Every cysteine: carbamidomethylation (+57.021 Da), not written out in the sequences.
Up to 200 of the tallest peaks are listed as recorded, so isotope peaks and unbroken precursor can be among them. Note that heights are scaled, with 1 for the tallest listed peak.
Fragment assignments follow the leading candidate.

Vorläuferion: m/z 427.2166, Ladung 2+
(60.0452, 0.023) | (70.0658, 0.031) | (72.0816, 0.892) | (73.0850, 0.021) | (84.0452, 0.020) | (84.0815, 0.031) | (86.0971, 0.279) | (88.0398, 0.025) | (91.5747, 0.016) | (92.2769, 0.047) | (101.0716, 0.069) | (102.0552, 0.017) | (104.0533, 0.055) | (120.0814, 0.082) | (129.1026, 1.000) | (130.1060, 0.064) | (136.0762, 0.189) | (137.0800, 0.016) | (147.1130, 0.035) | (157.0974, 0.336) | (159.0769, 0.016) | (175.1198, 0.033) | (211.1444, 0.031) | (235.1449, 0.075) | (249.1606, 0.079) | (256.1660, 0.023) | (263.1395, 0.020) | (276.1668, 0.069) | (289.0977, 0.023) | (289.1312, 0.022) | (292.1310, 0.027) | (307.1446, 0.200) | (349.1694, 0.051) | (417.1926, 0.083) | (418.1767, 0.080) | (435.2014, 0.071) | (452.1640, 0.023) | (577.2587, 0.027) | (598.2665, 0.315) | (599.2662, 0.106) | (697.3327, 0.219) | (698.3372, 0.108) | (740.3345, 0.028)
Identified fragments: {"147.11": "y1 +K", "307.14": "y2 +C", "435.20": "y3 +Q", "598.27": "y4 +Y", "697.33": "y5 +V", "349.17": "y5^2+", "157.10": "b2 +GV", "256.17": "b3 +V", "289.13": "y2-H2O", "417.19": "y3-H2O", "418.18": "y3-NH3", "129.10": "a2", "235.14": "internal VY-CO", "263.14": "internal VY", "289.10": "internal QC", "292.13": "internal YQ", "452.16": "internal YQC", "72.08": "imm V", "84.05": "imm Q-NH3", "84.08": "imm K-NH3", "101.07": "imm Q", "136.08": "imm Y", "73.09": "imm V 13C", "130.11": "a2 13C", "137.08": "imm Y 13C", "599.27": "y4 13C", "698.34": "y5 13C"}
Ranking:
1) GVVYQCK (0.99)
PTMs: only the fixed ones
Monoisotopic mass: 852.4164 Da
Bond coverage: 5 of 6
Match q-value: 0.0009
Precursor neutral mass: 852.419 Da

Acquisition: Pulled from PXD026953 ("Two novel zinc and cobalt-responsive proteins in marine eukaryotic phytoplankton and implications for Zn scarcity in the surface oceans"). Sample conditions: organism: Thalassiosira pseudonana; strain: CCMP1335; material: whole cells; treatment: zinc added (no cobalt); time: log phase; medium: EDTA-buffered trace metal seawater medium. Digested with trypsin. Mass spectrometer used: Q Exactive.